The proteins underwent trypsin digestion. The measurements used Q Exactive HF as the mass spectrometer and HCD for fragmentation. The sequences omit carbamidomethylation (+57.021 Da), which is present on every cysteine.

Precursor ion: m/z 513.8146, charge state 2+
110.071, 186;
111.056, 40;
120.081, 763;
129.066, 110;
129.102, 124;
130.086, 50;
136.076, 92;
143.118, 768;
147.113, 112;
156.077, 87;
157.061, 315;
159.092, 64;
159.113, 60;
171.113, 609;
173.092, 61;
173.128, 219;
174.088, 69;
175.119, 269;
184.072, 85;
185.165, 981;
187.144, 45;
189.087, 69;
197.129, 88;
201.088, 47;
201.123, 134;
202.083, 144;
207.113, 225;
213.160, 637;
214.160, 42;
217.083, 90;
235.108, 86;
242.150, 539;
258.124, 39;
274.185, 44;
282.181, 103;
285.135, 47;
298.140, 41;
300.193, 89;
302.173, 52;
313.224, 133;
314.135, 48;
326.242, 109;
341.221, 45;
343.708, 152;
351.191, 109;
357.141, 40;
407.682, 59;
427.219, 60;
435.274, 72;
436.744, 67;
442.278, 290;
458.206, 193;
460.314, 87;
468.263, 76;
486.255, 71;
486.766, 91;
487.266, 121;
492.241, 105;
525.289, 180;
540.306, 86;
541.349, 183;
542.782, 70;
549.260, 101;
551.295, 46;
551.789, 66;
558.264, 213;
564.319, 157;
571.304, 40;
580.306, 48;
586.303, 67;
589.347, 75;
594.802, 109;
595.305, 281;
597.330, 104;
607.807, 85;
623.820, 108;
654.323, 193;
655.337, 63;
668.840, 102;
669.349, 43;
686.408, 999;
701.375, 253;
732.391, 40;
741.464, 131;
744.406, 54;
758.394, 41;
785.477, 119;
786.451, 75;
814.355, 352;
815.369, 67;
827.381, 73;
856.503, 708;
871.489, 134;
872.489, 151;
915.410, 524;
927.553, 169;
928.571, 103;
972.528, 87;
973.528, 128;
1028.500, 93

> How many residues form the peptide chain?
The peptide is 10 residues long.

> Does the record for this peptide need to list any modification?
Negative.

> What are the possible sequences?
VAAVPESLLK
ID confidence: 0.99

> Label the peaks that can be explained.
y1-18 129.102, y1-17 130.086, a2 143.118, y1 147.113, b2 171.113, b3 242.150, a4 313.224, int. PES 314.135, b4 341.221, y6^2 343.708, int. PESL 427.219, y4 460.314, int. PESLL 540.306, y5 589.347, y6 686.408, y7 785.477, y8 856.503, y9 927.553
Likely interfering peptide: LVLVSLTCEGGHVR (3+), giving y1 175.119, b2 213.160, y2 274.185, b3 326.242, y5 525.289, y8 915.410, y9 1028.500